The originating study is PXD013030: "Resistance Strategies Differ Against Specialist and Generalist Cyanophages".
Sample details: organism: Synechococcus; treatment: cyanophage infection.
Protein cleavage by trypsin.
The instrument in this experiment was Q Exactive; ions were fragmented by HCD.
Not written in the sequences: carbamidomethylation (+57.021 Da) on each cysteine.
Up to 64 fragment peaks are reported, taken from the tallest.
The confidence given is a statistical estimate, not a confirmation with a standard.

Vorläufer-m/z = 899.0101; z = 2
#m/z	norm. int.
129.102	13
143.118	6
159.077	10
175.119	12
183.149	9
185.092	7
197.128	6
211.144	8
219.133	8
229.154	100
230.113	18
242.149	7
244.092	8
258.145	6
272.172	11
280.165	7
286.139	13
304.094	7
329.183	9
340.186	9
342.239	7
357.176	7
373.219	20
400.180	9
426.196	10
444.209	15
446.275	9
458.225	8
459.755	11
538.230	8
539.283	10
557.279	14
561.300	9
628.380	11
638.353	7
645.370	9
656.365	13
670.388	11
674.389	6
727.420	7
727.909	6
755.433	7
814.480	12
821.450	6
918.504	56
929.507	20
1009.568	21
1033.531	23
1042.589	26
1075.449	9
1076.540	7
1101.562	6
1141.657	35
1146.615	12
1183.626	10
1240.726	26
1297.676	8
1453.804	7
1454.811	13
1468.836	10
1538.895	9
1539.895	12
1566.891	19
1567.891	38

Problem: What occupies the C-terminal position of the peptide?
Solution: It is arginine (R).

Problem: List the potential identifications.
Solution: SAAVDIVVIDSVAALTPR
Posterior probability: 0.99

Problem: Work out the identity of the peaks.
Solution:
- 175.119: y1
- 272.172: y2
- 373.219: y3
- 628.380: y6
- 814.480: y8
- 929.507: y9
- 1042.589: y10
- 1141.657: y11
- 1240.726: y12
- 1468.836: y14
- 159.077: b2
- 230.113: b3
- 329.183: b4
- 444.209: b5
- 656.365: b7
- 755.433: b8
- 426.196: b5-H2O
- 539.283: b6-H2O
- 638.353: b7-H2O
- 242.149: int. AAV
- 258.145: int. SVA
- 286.139: int. AVD
- 357.176: int. AAVD

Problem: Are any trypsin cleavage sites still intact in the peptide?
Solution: It has none.

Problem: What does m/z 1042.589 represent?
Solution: m/z: 1042.589 | Ion: y10 | Description: the last 10 residues (IDSVAALTPR), charge 1+

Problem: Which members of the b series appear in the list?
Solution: b2, b3, b4, b5, b7 and b8.

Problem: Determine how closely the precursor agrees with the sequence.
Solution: Theoretical m/z = 899.0095, thus error = +0.7 ppm.